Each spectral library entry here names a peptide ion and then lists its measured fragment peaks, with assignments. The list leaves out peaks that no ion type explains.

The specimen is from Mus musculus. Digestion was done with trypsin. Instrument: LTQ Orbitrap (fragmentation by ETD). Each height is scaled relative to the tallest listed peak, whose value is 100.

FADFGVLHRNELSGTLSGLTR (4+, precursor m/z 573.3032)
159.100 / 45% <z1>; 175.119 / 6% <y1>; 236.139 / 6% <c2>; 260.148 / 5% <z2>;
351.166 / 14% <c3>; 373.232 / 8% <z3>; 430.253 / 31% <z4>; 446.272 / 18% <y4>;
498.234 / 32% <c4>; 517.285 / 24% <z5>; 530.788 / 16% <c9 2+>; 555.256 / 16% <c5>;
587.809 / 15% <c10 2+>; 630.369 / 9% <z6>; 652.330 / 17% <c11 2+>; 654.324 / 8% <c6>;
694.374 / 41% <z13 2+>; 708.873 / 18% <c12 2+>; 731.417 / 9% <z7>; 767.408 / 10% <c7>;
780.899 / 16% <c14 2+>; 788.438 / 12% <z8>; 804.456 / 7% <y8>; 819.445 / 9% <z15 2+>;
831.424 / 8% <c15 2+>; 831.924 / 12% <c15 2+ isotope>; 868.979 / 18% <z16 2+>; 869.481 / 24% <z16 2+ isotope>;
875.471 / 13% <z9>; 887.965 / 40% <c16 2+>; 897.490 / 39% <z17 2+>; 904.467 / 40% <c8>;
931.481 / 32% <c17 2+>; 931.982 / 43% <c17 2+ isotope>; 959.991 / 11% <c18 2+>; 971.024 / 21% <z18 2+>;
988.555 / 11% <z10>; 1016.530 / 8% <c19 2+>; 1060.568 / 7% <c9>; 1061.571 / 8% <c9 isotope>;
1067.057 / 64% <c20 2+>; 1067.558 / 100% <c20 2+ isotope>; 1231.639 / 11% <z12>; 1232.644 / 12% <z12+H>;
1388.748 / 12% <z13+H>; 1794.979 / 6% <z17+H>; 1795.983 / 10% <z17+H isotope>
Match confidence: near certain, 99%

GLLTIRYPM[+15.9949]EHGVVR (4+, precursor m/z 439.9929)
159.100 / 49% <z1>; 175.119 / 8% <y1>; 188.139 / 6% <c2>; 258.168 / 8% <z2>;
276.162 / 53% <z5 2+>; 301.223 / 5% <c3>; 340.683 / 27% <z6 2+>; 357.237 / 34% <z3>;
402.271 / 6% <c4>; 414.201 / 22% <z7 2+>; 414.258 / 54% <z4>; 515.354 / 68% <c5>;
524.280 / 13% <z13 3+>; 539.807 / 10% <c9 2+>; 544.259 / 51% <z9 2+>; 551.317 / 18% <z5>;
561.975 / 10% <z14 3+>; 604.328 / 14% <c10 2+>; 622.309 / 88% <z10 2+>; 671.455 / 50% <c6>;
672.857 / 71% <c11 2+>; 678.851 / 8% <z11 2+>; 679.356 / 8% <z11 2+ isotope>; 680.359 / 13% <z6>;
701.368 / 37% <c12 2+>; 729.374 / 10% <z12 2+>; 729.877 / 12% <z12 2+ isotope>; 750.902 / 8% <c13 2+>;
785.916 / 19% <z13 2+>; 800.436 / 100% <c14 2+>; 828.401 / 10% <z7+H>; 931.570 / 18% <c8>;
1078.606 / 20% <c9>; 1088.516 / 17% <z9+H>; 1207.647 / 42% <c10>; 1244.617 / 28% <z10+H>;
1571.833 / 7% <z13+H>; 1599.864 / 7% <c14>
Match confidence: near certain, 99%